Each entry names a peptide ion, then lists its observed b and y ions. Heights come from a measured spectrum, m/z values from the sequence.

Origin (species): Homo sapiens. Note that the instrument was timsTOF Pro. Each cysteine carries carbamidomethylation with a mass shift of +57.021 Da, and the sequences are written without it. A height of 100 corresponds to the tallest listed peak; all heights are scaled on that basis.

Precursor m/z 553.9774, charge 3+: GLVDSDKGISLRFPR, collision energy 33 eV
272.1717;52.78% [y2]
419.2401;42.65% [y3]
473.2851;9.64% [y8²⁺]
537.3326;100.00% [y9²⁺]
575.3412;57.86% [y4]
594.8460;54.83% [y10²⁺]
638.3621;91.36% [y11²⁺]
695.8755;91.36% [y12²⁺]
745.4097;55.32% [y13²⁺]
775.4573;35.03% [y6]
972.4996;31.47% [b10]

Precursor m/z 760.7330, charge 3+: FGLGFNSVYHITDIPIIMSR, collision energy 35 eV
358.7098;94.53% [y6²⁺]
375.2027;70.31% [b4]
393.1915;39.99% [y3]
506.2755;12.12% [y4]
618.3140;46.66% [b11²⁺]
619.3596;53.96% [y5]
716.4124;51.51% [y6]
726.3513;55.76% [b13²⁺]
729.8923;70.90% [y12²⁺]
822.9425;46.66% [y14²⁺]
829.4964;5.45% [y7]
879.9640;49.10% [y15²⁺]
944.5038;26.66% [b17²⁺]
944.5234;47.88% [y8]
953.4982;60.01% [y16²⁺]
982.0089;41.21% [y17²⁺]
1038.5510;100.00% [y18²⁺]
1045.5710;58.20% [y9]
1067.0616;46.66% [y19²⁺]
1122.5367;29.10% [b10]

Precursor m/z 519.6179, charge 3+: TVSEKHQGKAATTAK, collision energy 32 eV
506.7803;77.15% [y10²⁺]
569.3042;53.71% [b11²⁺]
635.3491;52.49% [y12²⁺]
670.3519;61.72% [b13²⁺]
678.8651;100.00% [y13²⁺]
690.4145;40.11% [y7]
728.3994;73.44% [y14²⁺]
995.5269;12.96% [b9]

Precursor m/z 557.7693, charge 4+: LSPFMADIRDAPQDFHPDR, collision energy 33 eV
387.1987;98.44% [y3]
524.2576;100.00% [y4]
671.3260;56.69% [y5]
677.3184;92.14% [y11²⁺]
733.8604;72.46% [y12²⁺]
786.3529;37.79% [y6]
892.4127;59.86% [y15²⁺]
914.4115;56.69% [y7]
921.4356;17.32% [b16²⁺]
965.9468;41.72% [y16²⁺]
1011.4643;49.61% [y8]
1082.5013;54.35% [y9]